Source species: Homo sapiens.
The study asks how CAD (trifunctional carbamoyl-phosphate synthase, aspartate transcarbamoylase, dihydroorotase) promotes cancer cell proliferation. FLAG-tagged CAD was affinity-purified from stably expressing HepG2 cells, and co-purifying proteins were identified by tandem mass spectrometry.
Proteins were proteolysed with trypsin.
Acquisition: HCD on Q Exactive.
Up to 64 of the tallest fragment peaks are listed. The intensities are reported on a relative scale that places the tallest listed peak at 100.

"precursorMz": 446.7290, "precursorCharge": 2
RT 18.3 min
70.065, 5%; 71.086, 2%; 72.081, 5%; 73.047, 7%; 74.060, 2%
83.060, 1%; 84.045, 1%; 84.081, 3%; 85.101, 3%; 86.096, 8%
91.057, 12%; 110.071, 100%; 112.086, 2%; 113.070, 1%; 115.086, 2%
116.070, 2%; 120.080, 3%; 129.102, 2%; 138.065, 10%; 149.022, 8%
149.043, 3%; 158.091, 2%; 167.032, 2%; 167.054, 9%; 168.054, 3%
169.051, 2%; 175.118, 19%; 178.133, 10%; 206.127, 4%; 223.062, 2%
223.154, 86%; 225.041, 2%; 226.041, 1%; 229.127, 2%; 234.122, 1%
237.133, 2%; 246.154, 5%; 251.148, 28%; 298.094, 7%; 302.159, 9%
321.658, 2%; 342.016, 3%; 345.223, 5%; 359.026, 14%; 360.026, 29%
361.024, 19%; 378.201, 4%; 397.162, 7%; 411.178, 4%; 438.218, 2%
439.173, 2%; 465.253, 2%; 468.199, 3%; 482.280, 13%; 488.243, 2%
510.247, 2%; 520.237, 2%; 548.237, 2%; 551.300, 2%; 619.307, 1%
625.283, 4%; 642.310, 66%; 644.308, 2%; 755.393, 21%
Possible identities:
#1 HIC(+57.02)HVAR, probability 0.99
PTMs: carbamidomethylation on C3
Formula: C37H61N15O9S
Matched intensity: 68%
Protein: Multifunctional protein CAD (CAD, P27708)
Protein positions: 1611-1617
Species: Homo sapiens
Observed mass: 891.443 Da
Specificity: one end was not made by the enzyme
Assignments: 72.081 (imm. V) | 86.096 (imm. L/I) | 110.071 (imm. H) | 112.086 (imm. R-NH3) | 158.091 (y1-NH3) | 175.118 (y1) | 223.154 (a2) | 229.127 (y2-NH3) | 237.133 (int HV) | 246.154 (y2) | 251.148 (b2) | 298.094 (int C(+57.02)H) | 321.658 (y5++) | 345.223 (y3) | 378.201 (y6++) | 397.162 (int C(+57.02)HV) | 411.178 (b3) | 438.218 (prec-NH3++) | 465.253 (y4-NH3) | 468.199 (int C(+57.02)HVA) | 482.280 (y4) | 510.247 (int IC(+57.02)HV) | 548.237 (b4) | 625.283 (y5-NH3) | 642.310 (y5) | 755.393 (y6)